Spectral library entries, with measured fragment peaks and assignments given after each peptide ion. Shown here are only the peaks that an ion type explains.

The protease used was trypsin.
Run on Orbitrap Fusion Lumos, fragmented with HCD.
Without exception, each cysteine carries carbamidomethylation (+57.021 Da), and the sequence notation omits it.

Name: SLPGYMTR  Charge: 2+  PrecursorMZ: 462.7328
127.086	35	internal-PG-CO
136.075	236	immonium Y
155.081	99	internal-PG
173.128	662	a2
175.119	95	y1
201.123	120	b2
259.140	33	y2-NH3
276.167	31	y2
318.145	60	internal-PGY
362.675	999	y6^2
407.206	115	y3
570.269	193	y4
627.290	630	y5
724.342	702	y6
Reliability: 0.99

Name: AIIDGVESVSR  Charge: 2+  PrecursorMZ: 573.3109
157.133	682	a2
175.119	38	y1
185.128	290	b2
201.123	55	internal-ID-CO
229.118	90	internal-ID
262.151	37	y2
286.139	47	internal-IDG
298.212	40	b3
361.219	24	y3
413.239	27	b4
448.251	137	y4
481.251	58	y9^2
559.285	21	y5-H2O
577.294	358	y5
676.362	90	y6
733.383	580	y7
830.397	45	y8-H2O
848.410	999	y8
943.484	54	y9-H2O
961.493	827	y9
Reliability: 0.99

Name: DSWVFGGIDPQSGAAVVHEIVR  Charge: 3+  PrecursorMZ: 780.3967
159.091	758	immonium W
175.119	173	y1
226.118	115	internal-PQ
242.151	140	internal-AAV
371.135	584	b3-H2O
389.145	245	b3
653.376	187	y5
681.877	999	y13^2
752.445	264	y6
851.512	150	y7
852.954	369	y17^2
926.487	374	y18^2
926.988	491	y18^2 13C
993.584	795	y9
1050.601	199	y10
1137.634	290	y11
1362.749	253	y13
1363.746	271	y13 13C
Reliability: 0.99